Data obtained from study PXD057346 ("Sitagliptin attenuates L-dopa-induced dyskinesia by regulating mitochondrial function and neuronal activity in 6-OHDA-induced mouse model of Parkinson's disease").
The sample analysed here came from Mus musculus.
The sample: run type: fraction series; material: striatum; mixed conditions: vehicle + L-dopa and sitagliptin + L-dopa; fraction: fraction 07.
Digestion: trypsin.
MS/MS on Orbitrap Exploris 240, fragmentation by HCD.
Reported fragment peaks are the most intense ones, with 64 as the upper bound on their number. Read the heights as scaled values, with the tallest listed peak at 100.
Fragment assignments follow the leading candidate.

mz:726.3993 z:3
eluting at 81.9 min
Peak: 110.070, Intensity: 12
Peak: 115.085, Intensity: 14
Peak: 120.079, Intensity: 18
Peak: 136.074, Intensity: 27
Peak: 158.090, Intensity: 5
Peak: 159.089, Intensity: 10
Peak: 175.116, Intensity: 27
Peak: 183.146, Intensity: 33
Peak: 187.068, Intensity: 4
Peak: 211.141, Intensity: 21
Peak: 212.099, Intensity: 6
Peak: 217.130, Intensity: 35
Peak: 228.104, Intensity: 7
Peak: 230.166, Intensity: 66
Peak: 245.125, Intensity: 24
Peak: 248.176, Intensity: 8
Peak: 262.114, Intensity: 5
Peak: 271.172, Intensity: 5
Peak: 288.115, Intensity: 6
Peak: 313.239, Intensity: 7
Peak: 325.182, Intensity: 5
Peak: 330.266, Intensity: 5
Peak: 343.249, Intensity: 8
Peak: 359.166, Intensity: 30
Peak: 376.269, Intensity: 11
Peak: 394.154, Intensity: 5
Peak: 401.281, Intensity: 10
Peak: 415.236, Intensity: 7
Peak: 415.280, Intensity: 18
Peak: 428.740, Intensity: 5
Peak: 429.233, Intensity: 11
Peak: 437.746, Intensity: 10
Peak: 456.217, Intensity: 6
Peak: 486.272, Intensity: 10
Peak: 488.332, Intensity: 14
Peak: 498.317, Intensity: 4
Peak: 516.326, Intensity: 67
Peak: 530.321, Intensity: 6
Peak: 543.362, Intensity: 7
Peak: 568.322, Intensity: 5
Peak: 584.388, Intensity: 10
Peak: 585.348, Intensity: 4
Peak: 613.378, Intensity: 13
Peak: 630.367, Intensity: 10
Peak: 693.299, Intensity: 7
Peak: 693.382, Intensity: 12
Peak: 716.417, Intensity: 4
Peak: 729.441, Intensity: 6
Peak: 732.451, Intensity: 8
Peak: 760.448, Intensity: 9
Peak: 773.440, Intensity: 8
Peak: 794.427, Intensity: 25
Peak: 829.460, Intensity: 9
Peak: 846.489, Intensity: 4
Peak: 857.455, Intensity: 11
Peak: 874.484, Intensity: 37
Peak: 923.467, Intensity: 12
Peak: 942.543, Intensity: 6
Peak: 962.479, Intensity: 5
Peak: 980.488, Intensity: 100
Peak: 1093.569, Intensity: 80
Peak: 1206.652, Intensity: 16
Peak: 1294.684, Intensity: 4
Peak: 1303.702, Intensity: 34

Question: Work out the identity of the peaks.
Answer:
imm. F: 120.08
imm. Y: 136.07
y1-NH3: 158.09
y1: 175.12
PL-CO internal: 183.15
GE internal: 187.07
PL internal: 211.14
NP internal: 212.10
PF-CO internal: 217.13
tag ion: 230.17
PF internal: 245.13
FN internal: 262.11
y2-NH3: 271.17
GET internal: 288.12
NPL internal: 325.18
PFN internal: 359.17
ETY internal: 394.15
y3: 401.28
GK[+229.1629] internal: 415.28
b6-H2O++: 428.74
b6-NH3++: 429.23
b6++: 437.75
PFNP internal: 456.22
b7++: 486.27
a3: 488.33
b3-H2O: 498.32
b3: 516.33
y4: 530.32
b4: 613.38
y5: 693.38
K[+229.1629]PFN internal: 716.42
a5: 732.45
b5: 760.45
y6: 794.43
a6: 846.49
b6-NH3: 857.46
b6: 874.48
y7: 923.47
y8-H2O: 962.48
y8: 980.49
y9: 1093.57
y10: 1206.65
y11: 1303.70

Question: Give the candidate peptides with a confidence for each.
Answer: {"TGK[+229.1629]PFNPLLGETYELIR": 0.99}

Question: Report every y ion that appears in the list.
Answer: y1, y3, y4, y5, y6, y7, y8, y9, y10 and y11.

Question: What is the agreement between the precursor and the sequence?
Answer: The m/z should be 726.4104 in theory, so the error is -15.3 ppm.

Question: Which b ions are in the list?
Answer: b3, b4, b5, b6 and b7.

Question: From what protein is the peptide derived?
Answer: Oxysterol-binding protein-related protein 2 (Osbpl2, Q8BX94), residues 148 to 164.